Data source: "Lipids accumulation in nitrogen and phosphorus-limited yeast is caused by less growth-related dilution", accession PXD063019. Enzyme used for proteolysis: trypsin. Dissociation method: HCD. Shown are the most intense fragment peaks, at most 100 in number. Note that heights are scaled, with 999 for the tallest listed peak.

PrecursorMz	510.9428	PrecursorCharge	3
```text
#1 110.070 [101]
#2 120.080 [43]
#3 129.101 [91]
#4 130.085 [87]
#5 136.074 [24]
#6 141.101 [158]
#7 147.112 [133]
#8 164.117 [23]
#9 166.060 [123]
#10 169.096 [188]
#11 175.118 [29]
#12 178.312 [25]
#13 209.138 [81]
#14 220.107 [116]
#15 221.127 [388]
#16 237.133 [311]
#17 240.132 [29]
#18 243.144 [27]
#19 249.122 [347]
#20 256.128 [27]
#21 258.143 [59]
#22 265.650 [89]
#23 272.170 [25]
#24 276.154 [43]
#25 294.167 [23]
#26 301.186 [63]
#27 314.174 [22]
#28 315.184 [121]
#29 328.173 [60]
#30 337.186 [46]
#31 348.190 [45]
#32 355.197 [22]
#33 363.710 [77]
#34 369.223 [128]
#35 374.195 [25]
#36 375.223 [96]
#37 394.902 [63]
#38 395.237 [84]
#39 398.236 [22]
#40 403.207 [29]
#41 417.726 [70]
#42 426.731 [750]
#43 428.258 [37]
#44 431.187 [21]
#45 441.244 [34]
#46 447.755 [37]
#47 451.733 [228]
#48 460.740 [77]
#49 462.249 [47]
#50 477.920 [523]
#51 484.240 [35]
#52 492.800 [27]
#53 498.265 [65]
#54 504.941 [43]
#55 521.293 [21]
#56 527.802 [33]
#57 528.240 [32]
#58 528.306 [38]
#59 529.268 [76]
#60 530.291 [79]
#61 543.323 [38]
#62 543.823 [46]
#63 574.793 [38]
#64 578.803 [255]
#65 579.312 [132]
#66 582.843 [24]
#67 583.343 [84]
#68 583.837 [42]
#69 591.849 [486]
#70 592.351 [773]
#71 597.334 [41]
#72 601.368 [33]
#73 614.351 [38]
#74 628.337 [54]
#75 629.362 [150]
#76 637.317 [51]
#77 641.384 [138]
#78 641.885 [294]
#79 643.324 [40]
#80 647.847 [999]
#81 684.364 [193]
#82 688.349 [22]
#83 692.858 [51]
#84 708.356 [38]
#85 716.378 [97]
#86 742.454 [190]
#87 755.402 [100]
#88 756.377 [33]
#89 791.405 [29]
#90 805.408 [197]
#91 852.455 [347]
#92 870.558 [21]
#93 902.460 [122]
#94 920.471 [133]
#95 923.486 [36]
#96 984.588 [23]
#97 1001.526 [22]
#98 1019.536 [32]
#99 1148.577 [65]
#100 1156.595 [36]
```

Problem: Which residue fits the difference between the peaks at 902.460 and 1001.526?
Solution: The gap is 99.066, which matches valine (V), residue mass 99.068.

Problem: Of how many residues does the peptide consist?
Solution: Peptide length = 13 residues.

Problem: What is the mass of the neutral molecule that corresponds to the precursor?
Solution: It is 1529.807 Da, since (m/z − 1.00728) × 3 gives that value.

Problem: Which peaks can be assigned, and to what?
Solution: 647.847 y11(2+), 477.920 y12(3+), 237.133 b2, 578.803 b10(2+), 451.733 y8(2+), 805.408 y7, 629.362 b5, 147.112 y1, 579.312 y10(2+), 902.460 y8, 315.184 b5(2+), 110.070 imm(H), 716.378 y12(2+), 375.223 y3, 129.101 y1-H2O, 265.650 b4(2+), 130.085 y1-NH3, 209.138 a2, 530.291 b4, 363.710 b6(2+), 258.143 y2-H2O, 628.337 b11(2+), 637.317 y5, 692.858 b12(2+), 504.941 parent-H2O(3+), 276.154 y2, 120.080 imm(F), 708.356 y6, 447.755 b8(2+), 1156.595 b10, 601.368 a5, 528.240 internal PPAFD, 403.207 y7(2+), 374.195 b3, 1001.526 y9, 355.197 b6-NH3(2+), 521.293 b9(2+)

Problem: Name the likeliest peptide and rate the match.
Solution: VHHRVPPAFDVEK (confidence 0.99)